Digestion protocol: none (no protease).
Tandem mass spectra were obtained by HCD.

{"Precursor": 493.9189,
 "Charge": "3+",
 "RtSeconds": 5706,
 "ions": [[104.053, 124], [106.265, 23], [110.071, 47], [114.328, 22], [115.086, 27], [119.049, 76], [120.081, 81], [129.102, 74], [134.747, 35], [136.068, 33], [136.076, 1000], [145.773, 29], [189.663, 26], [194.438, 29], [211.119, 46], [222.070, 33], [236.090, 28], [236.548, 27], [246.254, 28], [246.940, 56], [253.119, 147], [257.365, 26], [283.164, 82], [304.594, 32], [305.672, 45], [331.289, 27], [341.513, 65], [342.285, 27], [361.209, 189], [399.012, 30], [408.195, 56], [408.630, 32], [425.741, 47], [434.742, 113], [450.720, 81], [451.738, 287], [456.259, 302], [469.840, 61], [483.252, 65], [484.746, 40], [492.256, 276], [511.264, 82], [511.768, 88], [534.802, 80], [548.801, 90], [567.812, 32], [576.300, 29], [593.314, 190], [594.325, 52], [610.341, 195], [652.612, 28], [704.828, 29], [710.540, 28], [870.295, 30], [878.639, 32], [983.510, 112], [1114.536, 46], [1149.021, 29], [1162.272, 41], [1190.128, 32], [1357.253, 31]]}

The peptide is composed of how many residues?
Peptide length = 12 residues.

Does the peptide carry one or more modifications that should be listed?
No modification to report.

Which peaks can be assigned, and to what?
253.119: y2
456.259: b4
593.314: b5
361.209: b6++
434.742: b7++
983.510: b8
492.256: b8++
548.801: b9++
211.119: b2-NH3
425.741: b7-H2O++
483.252: b8-H2O++
408.195: internal LMY
104.053: immonium M
110.071: immonium H
120.081: immonium F
136.076: immonium Y

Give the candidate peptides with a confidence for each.
* ARLDHKFDLMYA - secure

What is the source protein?
Tubulin alpha chain-like 3 (TUBAL3, A6NHL2), residues 396 to 407; the same sequence is also encoded elsewhere (other genes: 6).

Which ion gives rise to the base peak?
Peak m/z 136.076 -> immonium Y: the immonium ion of tyrosine.

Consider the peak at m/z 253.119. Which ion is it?
Identity of m/z 253.119: y2 - the last 2 residues (YA), charge 1+.